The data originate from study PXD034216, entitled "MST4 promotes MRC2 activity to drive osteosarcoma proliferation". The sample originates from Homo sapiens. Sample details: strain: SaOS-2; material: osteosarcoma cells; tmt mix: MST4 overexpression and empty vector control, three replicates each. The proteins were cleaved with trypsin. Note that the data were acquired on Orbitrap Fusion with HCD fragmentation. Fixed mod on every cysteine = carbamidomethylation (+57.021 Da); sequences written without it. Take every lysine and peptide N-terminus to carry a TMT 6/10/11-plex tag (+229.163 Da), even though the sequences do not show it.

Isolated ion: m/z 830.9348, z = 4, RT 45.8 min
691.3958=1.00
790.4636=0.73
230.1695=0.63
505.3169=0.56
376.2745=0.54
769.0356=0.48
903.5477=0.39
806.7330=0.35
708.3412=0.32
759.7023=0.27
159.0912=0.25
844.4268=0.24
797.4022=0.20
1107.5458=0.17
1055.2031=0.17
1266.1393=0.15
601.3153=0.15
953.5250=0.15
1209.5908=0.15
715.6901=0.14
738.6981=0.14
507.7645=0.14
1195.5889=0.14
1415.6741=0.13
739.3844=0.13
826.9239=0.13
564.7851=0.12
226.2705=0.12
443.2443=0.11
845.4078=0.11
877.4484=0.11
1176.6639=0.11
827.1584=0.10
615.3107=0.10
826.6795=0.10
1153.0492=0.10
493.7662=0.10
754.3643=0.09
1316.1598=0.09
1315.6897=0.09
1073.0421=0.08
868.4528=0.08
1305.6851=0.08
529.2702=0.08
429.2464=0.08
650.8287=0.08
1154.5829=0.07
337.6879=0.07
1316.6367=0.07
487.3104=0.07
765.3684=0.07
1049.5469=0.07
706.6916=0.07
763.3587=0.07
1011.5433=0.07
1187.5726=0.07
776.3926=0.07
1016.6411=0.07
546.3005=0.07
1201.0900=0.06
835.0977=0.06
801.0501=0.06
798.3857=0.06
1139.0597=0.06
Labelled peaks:
376.2745 → y1
505.3169 → y2
691.3958 → y3
790.4636 → y4
903.5477 → y5
1016.6411 → y6
1176.6639 → y7
953.5250 → y11^2
546.3005 → b2
443.2443 → b5^2
507.7645 → b6^2
564.7851 → b7^2
615.3107 → b8^2
650.8287 → b9^2
1415.6741 → b10
708.3412 → b10^2
765.3684 → b11^2
1073.0421 → b14^2
715.6901 → b14^3
1153.0492 → b15^2
769.0356 → b15^3
1209.5908 → b16^2
806.7330 → b16^3
1266.1393 → b17^2
844.4268 → b17^3
877.4484 → b18^3
487.3104 → y2-18
337.6879 → y3-17^2
529.2702 → b2-17
868.4528 → b5-17
826.6795 → precursor-17^4
159.0912 → Imm-W
230.1695 → intact tag
826.9239 → precursor-17^4 13C
Rank 1: CRPLEENTADNEKECIIVWEK
Reliability: almost certain, 99%
PTMs: only the fixed ones
Elemental formula: C135[13C]12H237N34[15N]3O45S2
Theoretical neutral mass: 3319.7149 Da
Bonds covered: 15 of 20
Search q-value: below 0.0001
Protein: E3 SUMO-protein ligase RanBP2 (RANBP2, P49792)
Residues: 2696-2716
Species: Homo sapiens
Precursor neutral mass: 3319.710 Da
Order not shown by the fragments: C1-R2, P3-E5, E12-E14